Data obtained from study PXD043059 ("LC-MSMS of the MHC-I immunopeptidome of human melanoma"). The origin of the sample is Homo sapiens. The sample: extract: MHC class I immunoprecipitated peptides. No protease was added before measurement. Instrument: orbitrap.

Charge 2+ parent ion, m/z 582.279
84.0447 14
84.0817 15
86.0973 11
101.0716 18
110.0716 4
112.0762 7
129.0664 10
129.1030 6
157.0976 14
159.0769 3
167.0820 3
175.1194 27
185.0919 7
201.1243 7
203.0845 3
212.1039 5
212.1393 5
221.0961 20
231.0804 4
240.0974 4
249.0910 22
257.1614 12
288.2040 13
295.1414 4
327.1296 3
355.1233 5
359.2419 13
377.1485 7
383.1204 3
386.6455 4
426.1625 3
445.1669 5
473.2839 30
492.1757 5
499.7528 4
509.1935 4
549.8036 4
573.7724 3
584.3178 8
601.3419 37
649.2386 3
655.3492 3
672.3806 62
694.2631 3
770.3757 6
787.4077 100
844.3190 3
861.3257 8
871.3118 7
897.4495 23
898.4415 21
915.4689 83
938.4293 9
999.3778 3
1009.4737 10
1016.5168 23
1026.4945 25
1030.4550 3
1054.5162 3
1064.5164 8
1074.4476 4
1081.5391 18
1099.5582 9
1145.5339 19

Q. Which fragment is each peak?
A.
mz,ion
175.1194,y1
288.2040,y2
359.2419,y3
473.2839,y4
601.3419,y5
672.3806,y6
787.4077,y7
915.4689,y8
1016.5168,y9
249.0910,b2
377.1485,b3
492.1757,b4
584.3178,y5-NH3
655.3492,y6-NH3
770.3757,y7-NH3
897.4495,y8-H2O
898.4415,y8-NH3
499.7528,y9-H2O++
185.0919,b2-CH4SO
231.0804,b2-H2O
221.0961,a2
84.0447,immonium Q-NH3
86.0973,immonium L/I
101.0716,immonium Q

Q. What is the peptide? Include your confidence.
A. M(ox)TQDAQNALR
How sure: 99%

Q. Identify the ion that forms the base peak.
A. That peak, m/z 787.4077, is y7: the last 7 residues (DAQNALR), charge 1+.

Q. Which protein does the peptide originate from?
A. Replication factor C subunit 5 (RFC5, P40937), residues 130 to 139.

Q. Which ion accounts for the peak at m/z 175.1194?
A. The peak at m/z 175.1194 is y1: the last residue (R), charge 1+.